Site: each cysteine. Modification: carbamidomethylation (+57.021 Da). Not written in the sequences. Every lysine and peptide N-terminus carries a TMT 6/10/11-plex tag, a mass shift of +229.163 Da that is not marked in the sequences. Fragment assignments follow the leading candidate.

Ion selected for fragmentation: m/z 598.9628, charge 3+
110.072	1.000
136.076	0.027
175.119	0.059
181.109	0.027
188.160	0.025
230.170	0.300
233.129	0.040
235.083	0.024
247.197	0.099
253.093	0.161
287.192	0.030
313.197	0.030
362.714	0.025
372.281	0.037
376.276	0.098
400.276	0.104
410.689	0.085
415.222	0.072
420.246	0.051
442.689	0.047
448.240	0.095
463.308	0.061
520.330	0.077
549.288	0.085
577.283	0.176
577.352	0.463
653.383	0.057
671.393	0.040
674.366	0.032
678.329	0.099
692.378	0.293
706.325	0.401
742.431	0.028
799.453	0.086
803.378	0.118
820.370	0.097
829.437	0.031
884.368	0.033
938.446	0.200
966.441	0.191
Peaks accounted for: 376.276 = y1 +K; 463.308 = y2 +S; 520.330 = y3 +G; 577.352 = y4 +G; 692.378 = y5 +D; 829.437 = y6 +H; 415.222 = y6++; 448.240 = b1 +W[+31.9898]; 577.283 = b2 +E; 706.325 = b3 +E; 803.378 = b4 +P; 966.441 = b5 +Y; 674.366 = y5-H2O; 420.246 = a1; 549.288 = a2; 678.329 = a3; 938.446 = a5; 253.093 = HD internal; 110.072 = H immonium; 136.076 = Y immonium; 230.170 = whole tag
Likeliest peptide: W[+31.9898]EEPYHDGGSK [90%]
Modified residues: dioxidation on W1; Elemental formula: C74[13C]8H117N17[15N]2O26; Calculated mass: 1793.8626 Da; Cleavages seen: 10 of 10; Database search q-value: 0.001; Taxon: Mus musculus; Order not shown by the fragments: none

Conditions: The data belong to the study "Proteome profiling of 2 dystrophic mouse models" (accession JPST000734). The sample derives from Mus musculus. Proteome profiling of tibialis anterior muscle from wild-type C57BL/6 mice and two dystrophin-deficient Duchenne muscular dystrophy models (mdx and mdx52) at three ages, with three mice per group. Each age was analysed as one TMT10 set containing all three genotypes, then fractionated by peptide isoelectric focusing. Proteolysis: trypsin. These are HCD spectra acquired on Q Exactive.